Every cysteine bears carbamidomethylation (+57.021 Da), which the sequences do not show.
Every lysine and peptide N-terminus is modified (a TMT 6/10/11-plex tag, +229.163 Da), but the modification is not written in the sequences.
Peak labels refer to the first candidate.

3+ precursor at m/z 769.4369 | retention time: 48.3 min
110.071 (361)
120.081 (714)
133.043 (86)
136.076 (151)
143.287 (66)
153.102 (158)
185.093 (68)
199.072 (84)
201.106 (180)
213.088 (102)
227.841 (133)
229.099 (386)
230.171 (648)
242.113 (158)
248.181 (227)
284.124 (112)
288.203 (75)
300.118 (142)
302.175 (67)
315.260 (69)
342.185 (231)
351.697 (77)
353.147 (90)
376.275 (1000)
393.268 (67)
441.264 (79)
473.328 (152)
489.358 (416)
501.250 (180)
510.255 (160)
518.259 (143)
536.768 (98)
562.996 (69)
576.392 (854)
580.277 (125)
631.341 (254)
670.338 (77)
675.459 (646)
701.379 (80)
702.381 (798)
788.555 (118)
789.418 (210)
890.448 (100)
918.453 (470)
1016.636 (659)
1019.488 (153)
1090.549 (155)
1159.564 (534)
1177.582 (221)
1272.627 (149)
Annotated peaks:
- immonium C(cam), 133.043
- PM-CO internal, 201.106
- PM internal, 229.099
- tag ion, 230.171
- LPM internal, 342.185
- y1, 376.275
- y2, 489.358
- b2, 518.259
- y3, 576.392
- b3, 631.341
- y4, 675.459
- b4, 702.381
- b5, 789.418
- b6, 918.453
- y7, 1016.636
- b8, 1090.549
- b9-H2O, 1159.564
- b9, 1177.582
Sequence: QCIASETASLPMIVSIK - 99%
Mods: only the fixed ones; Chemical formula: C95[13C]8H178N22[15N]2O30S2; Theoretical neutral mass: 2305.2791 Da; Error: +4.2 ppm; Species: Homo sapiens

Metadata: The sample was sourced from Homo sapiens. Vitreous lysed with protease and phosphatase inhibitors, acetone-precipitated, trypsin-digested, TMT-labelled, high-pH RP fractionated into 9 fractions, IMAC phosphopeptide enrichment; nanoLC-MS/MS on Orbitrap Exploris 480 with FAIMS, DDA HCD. Sample details: material: vitreous humor. Digestion protease: trypsin. Run on Orbitrap Exploris 480, fragmented with HCD.